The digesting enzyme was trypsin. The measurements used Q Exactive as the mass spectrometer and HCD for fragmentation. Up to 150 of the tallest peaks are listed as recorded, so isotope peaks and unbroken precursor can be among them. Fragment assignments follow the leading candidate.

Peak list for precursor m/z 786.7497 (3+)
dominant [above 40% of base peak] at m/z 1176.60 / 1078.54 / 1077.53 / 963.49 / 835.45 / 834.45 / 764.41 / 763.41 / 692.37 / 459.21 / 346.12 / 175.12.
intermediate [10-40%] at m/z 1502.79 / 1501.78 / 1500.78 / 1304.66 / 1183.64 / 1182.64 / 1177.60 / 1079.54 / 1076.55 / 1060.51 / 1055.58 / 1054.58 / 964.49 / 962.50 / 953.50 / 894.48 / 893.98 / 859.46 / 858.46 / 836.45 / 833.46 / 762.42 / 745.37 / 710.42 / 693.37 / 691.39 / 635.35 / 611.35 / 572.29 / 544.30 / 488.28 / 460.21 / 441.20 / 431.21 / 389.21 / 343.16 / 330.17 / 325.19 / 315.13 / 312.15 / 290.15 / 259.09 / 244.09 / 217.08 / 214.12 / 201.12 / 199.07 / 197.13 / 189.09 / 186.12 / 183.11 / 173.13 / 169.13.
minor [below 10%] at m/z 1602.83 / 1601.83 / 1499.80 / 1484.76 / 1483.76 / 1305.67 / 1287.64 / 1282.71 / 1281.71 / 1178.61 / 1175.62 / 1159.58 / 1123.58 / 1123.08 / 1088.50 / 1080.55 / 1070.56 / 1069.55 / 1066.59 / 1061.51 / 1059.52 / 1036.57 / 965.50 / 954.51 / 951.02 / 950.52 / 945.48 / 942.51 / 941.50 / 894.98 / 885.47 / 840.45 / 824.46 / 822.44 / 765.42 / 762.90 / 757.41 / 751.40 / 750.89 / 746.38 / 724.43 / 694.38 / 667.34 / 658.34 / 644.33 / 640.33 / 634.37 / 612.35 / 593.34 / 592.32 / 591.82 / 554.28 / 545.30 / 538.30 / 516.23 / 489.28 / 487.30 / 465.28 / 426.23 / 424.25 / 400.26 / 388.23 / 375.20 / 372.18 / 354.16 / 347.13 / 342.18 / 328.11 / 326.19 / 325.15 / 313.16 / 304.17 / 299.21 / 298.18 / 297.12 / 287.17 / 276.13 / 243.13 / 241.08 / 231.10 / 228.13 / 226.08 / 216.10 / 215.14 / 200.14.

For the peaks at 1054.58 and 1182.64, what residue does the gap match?
Between the peaks lies a gap of 128.06, matching glutamine (Q), for which the residue mass is 128.06.

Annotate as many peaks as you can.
[(763.41, "y7"), (834.45, "y8"), (692.37, "y6"), (1077.53, "y10"), (459.21, "b4"), (346.12, "int(SEE)"), (175.12, "y1"), (1078.54, "y10 M+1"), (963.49, "y9"), (835.45, "y8 M+1"), (764.41, "y7 M+1"), (1176.60, "y11"), (312.15, "b3-H2O"), (1500.78, "y14"), (693.37, "y6 M+1"), (201.12, "b2"), (858.46, "b8"), (325.19, "int(PVQ)"), (244.09, "int(NE)"), (186.12, "int(GK)"), (183.11, "b2-H2O"), (217.08, "int(SE)"), (1501.78, "y14 M+1"), (259.09, "int(EE)"), (173.13, "a2"), (1054.58, "b10"), (1177.60, "y11 M+1"), (964.49, "y9 M+1"), (488.28, "y4"), (315.13, "int(NEA)"), (635.35, "y5"), (389.21, "y3"), (893.98, "y17²⁺"), (1079.54, "y10 M+2"), (431.21, "a4"), (1182.64, "b11"), (894.48, "y17²⁺ M+1"), (572.29, "b5"), (460.21, "b4 M+1"), (169.13, "int(PV-CO)"), (859.46, "b8 M+1"), (1304.66, "y12"), (441.20, "b4-H2O"), (544.30, "a5"), (330.17, "b3"), (199.07, "int(SE-H2O)"), (1055.58, "b10 M+1"), (214.12, "int(VN)"), (197.13, "int(PV)"), (836.45, "y8 M+2"), (1502.79, "y14 M+2"), (290.15, "y2"), (1183.64, "b11 M+1"), (343.16, "int(VNE)"), (1060.51, "y10-NH3"), (189.09, "int(SE-CO)"), (400.26, "int(IGKT)"), (228.13, "int(VQ)"), (1483.76, "y14-NH3"), (1123.58, "y21²⁺ M+1"), (1178.61, "y11 M+2"), (299.21, "int(IGK)"), (894.98, "y17²⁺ M+2"), (226.08, "int(NE-H2O)"), (424.25, "int(PVQV)"), (200.14, "int(VQ-CO)"), (591.82, "b11²⁺"), (951.02, "y18²⁺ M+1"), (241.08, "int(EE-H2O)"), (1601.83, "y15"), (347.13, "int(SEE) M+1"), (950.52, "y18²⁺"), (765.42, "y7 M+2"), (762.90, "b14²⁺"), (1287.64, "y12-NH3"), (328.11, "int(SEE-H2O)"), (1305.67, "y12 M+1"), (945.48, "y9-H2O"), (965.50, "y9 M+2"), (694.38, "y6 M+2"), (1281.71, "b12"), (667.34, "int(PVQVNE)"), (757.41, "b7"), (287.17, "int(GKT)"), (297.12, "int(NEA-H2O)"), (216.10, "int(NE-CO)"), (243.13, "int(EI)"), (1159.58, "y11-NH3"), (426.23, "int(TPVQ)"), (1602.83, "y15 M+1"), (840.45, "b8-H2O"), (304.17, "int(GFV)"), (489.28, "y4 M+1"), (231.10, "int(EE-CO)"), (215.14, "int(EI-CO)"), (1123.08, "y21²⁺"), (554.28, "b5-H2O"), (372.18, "int(EEI)"), (1484.76, "y14-NH3 M+1"), (750.89, "y14²⁺"), (885.47, "y17-NH3²⁺"), (592.32, "b11²⁺ M+1"), (1282.71, "b12 M+1"), (342.18, "int(QVN)"), (1080.55, "y10 M+3"), (1059.52, "y10-H2O"), (751.40, "y14²⁺ M+1"), (1036.57, "b10-H2O"), (375.20, "int(AGFV)"), (325.15, "int(VNE-H2O)"), (1061.51, "y10-NH3 M+1"), (298.18, "int(TPV)"), (326.19, "int(PVQ) M+1"), (538.30, "int(PVQVN)"), (276.13, "int(AGF)"), (545.30, "a5 M+1"), (313.16, "b3-H2O M+1"), (354.16, "int(EEI-H2O)")]

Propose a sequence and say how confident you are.
ISEEIGKTPVQVNEAAGFVVN[Deamidated]R (firm)

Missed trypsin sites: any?
Missed after K7; count 1.

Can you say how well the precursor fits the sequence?
The error is +1.9 ppm relative to the theoretical m/z of 786.7482.

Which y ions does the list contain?
y1, y2, y3, y4, y5, y6, y7, y8, y9, y10, y11, y12, y14, y15, y17, y18 and y21.